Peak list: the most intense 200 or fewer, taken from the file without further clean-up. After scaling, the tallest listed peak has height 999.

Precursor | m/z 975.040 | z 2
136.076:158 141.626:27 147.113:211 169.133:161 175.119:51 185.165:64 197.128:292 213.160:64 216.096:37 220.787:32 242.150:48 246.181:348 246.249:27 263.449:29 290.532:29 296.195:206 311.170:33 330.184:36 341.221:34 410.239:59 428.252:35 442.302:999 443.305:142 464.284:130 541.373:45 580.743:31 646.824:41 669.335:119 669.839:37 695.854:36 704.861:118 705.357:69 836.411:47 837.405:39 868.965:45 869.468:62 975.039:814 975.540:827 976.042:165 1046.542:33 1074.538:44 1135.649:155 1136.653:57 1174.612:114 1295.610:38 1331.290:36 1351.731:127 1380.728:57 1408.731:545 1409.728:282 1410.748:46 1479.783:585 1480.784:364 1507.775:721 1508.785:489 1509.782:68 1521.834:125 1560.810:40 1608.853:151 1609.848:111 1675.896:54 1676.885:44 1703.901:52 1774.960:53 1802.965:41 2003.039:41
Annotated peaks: y1 147.113; y2 246.181; y4 442.302; y5 541.373; y12 1351.731; y14 1521.834; y15 1608.853; y16(2+) 868.965; b2 213.160; b3 341.221; b4 428.252; b8 836.411; b10 1046.542; b11 1174.612; b13 1408.731; b14 1507.775; b16 1703.901; b17 1802.965; b4-H2O 410.239; a2 185.165; a14 1479.783; a16 1675.896; prec(2+) 975.039; VP-CO internal 169.133; VP internal 197.128; QS internal 216.096; LQ internal 242.150; VPV internal 296.195; imm(Y) 136.076; y4 iso1 443.305; y16(2+) iso1 869.468; prec(2+) iso1 975.540; prec(2+) iso2 976.042; b13 iso1 1409.728; a14 iso1 1480.784; b14 iso1 1508.785; b14 iso2 1509.782; y15 iso1 1609.848; a16 iso1 1676.885
Shortlist:
* VLQSLGSEPIQYAVPVVK, carrying a sodium ion in place of a proton (+21.982 Da) at an undetermined site: probable

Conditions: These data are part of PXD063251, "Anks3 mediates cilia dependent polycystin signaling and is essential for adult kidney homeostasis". The sample was obtained from Mus musculus. Sample conditions: strain: Pkd1 flox/flox; Pax8rtTA; TetOCre; material: primary kidney cell culture; extract: anti-Anks3 immunoprecipitate, 75 kDa gel band. The peptides result from digestion with trypsin. Note that the instrument was Q Exactive Plus.